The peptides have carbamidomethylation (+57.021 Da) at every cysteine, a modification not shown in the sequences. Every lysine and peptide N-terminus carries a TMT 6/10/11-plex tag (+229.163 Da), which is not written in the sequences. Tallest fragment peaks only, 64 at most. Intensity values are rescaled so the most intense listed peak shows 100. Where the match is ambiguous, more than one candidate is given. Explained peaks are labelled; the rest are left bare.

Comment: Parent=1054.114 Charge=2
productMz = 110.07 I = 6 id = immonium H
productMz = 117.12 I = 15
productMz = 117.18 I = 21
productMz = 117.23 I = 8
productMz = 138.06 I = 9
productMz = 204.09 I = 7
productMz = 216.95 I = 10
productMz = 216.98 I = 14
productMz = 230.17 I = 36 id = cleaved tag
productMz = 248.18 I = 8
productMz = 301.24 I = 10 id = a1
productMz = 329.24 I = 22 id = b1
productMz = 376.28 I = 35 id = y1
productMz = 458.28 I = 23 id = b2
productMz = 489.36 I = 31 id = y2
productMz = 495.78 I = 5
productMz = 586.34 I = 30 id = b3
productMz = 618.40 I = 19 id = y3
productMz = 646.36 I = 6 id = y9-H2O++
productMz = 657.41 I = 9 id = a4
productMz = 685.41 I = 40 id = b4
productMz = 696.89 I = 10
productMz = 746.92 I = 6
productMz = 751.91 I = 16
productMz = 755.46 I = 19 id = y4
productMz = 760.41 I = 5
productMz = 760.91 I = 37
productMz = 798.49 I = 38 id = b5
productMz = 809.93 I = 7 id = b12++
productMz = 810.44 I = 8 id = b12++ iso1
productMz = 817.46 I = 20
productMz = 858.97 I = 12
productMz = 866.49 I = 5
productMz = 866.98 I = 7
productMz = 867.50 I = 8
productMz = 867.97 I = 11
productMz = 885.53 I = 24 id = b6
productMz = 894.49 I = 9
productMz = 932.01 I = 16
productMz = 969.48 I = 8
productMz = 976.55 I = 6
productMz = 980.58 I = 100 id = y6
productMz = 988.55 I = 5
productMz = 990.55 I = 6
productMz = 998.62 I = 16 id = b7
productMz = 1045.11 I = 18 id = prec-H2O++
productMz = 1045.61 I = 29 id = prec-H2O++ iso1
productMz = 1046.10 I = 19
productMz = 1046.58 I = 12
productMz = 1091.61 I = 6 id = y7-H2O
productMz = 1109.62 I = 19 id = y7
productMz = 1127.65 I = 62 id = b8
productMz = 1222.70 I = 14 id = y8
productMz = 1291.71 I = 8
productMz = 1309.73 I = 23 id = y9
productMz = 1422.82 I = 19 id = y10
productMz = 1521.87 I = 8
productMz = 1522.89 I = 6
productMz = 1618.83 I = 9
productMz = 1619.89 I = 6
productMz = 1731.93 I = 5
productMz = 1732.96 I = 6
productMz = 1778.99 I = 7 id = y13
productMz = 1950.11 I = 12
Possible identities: {"VEQVLSLEPQHELK": "99%"}
Calculated mass: 2106.2090 Da | Explained intensity: 64% | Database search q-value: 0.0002 | Protein match: Vesicle-associated membrane protein-associated protein B (Vapb, Q9Z269) | Species: Rattus norvegicus

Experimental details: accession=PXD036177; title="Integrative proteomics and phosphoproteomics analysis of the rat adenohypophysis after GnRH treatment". The sample derives from Rattus norvegicus. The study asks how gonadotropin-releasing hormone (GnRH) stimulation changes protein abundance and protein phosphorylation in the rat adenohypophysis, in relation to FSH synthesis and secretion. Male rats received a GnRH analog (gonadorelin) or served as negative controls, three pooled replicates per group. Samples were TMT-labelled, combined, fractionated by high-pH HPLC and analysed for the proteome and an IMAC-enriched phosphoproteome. Conditions of this sample: material: adenohypophysis; multiplexed conditions: negative control and GnRH (gonadorelin) treated. Cleavage enzyme: trypsin. Note that the data were acquired on Q Exactive HF with HCD fragmentation.